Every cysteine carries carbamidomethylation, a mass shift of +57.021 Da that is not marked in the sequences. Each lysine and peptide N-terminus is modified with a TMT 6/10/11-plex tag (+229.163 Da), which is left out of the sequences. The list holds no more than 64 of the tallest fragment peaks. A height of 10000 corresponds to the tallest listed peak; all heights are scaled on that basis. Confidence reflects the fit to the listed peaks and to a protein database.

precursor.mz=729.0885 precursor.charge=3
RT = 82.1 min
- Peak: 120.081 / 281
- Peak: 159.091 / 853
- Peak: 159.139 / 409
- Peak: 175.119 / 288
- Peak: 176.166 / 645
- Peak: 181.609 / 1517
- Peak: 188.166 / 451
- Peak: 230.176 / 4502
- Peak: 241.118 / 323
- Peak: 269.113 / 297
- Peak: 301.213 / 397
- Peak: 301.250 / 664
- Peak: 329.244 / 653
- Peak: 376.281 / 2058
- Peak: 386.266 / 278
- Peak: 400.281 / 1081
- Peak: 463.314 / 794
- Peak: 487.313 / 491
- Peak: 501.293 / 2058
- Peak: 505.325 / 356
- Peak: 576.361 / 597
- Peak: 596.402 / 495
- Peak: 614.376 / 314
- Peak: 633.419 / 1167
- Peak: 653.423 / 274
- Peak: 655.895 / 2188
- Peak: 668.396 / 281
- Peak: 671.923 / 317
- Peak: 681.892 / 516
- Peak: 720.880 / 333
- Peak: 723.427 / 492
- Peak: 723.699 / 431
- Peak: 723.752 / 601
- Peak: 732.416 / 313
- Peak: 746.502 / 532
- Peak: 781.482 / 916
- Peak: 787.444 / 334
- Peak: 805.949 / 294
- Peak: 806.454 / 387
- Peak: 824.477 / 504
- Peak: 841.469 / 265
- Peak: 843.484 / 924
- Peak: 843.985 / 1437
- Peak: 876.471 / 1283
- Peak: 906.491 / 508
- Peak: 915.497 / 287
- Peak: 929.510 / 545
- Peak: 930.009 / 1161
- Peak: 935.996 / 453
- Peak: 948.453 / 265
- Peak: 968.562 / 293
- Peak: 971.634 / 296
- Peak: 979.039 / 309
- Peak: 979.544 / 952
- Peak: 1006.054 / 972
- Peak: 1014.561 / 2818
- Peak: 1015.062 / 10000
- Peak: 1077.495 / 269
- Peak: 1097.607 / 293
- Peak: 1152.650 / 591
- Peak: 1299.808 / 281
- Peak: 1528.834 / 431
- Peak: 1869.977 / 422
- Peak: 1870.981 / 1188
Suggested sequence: AVPVGQWESGQALGLSK
Confidence: 0.99
Close rivals: none
Monoisotopic mass: 2184.2308 Da
Intensity explained: 16%
Backbone bonds with an ion: 9 of 16
Protein's organism: Escherichia coli
Assignments:
- 159.091: imm. W
- 301.213: b1
- 376.281: y1
- 400.281: b2
- 463.314: y2
- 596.402: b4
- 633.419: y4
- 653.423: b5
- 723.427: parent-NH3+++
- 746.502: y5
- 781.482: b6

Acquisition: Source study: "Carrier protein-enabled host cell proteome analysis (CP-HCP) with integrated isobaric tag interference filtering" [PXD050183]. Sample from Escherichia coli. Sample conditions: strain: DH5-alpha; material: cell lysate digest; medium: LB broth. The proteins were cleaved with trypsin. Fragmentation was carried out by HCD, with Orbitrap Fusion as the instrument.